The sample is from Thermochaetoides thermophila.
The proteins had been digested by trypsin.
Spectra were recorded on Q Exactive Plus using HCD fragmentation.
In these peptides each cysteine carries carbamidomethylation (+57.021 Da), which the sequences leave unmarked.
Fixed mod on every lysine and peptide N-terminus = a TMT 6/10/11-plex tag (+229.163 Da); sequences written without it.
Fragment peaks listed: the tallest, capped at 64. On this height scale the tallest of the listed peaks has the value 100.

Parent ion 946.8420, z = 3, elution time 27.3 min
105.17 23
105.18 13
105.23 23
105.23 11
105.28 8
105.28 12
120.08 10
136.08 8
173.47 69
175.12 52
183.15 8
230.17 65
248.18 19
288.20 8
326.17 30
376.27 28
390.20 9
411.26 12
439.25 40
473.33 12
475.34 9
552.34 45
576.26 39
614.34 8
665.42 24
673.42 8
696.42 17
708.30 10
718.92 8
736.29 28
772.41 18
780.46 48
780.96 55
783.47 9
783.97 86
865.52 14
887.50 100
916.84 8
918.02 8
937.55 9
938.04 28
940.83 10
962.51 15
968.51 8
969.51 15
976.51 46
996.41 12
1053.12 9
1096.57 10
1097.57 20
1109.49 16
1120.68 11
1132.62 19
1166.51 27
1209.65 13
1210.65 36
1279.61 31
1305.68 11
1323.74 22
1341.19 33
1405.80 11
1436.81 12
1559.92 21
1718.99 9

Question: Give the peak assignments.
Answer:
- 376.27: y1
- 475.34: y2
- 887.50: y6
- 696.42: y8(2+)
- 1559.92: y10
- 780.46: y10(2+)
- 865.52: y12(2+)
- 390.20: b1
- 576.26: b3
- 736.29: b4
- 996.41: b6
- 1109.49: b7
- 1166.51: b8
- 1279.61: b9
- 976.51: b13(2+)
- 708.30: a4
- 940.83: precursor-18(3+)
- 673.42: int. PAFK
- 120.08: imm. F
- 136.08: imm. Y
- 230.17: whole tag
- 780.96: y10(2+) M+1

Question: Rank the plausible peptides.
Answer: CADCPYLGLPAFKPGEEVK 0.99

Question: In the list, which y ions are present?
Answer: y1, y2, y6, y8, y10 and y12.

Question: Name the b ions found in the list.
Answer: b1, b3, b4, b6, b7, b8, b9 and b13.

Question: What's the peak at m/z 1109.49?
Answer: The peak at m/z 1109.49 is the ion b7, which here means the first 7 residues (CADCPYL), charge 1+.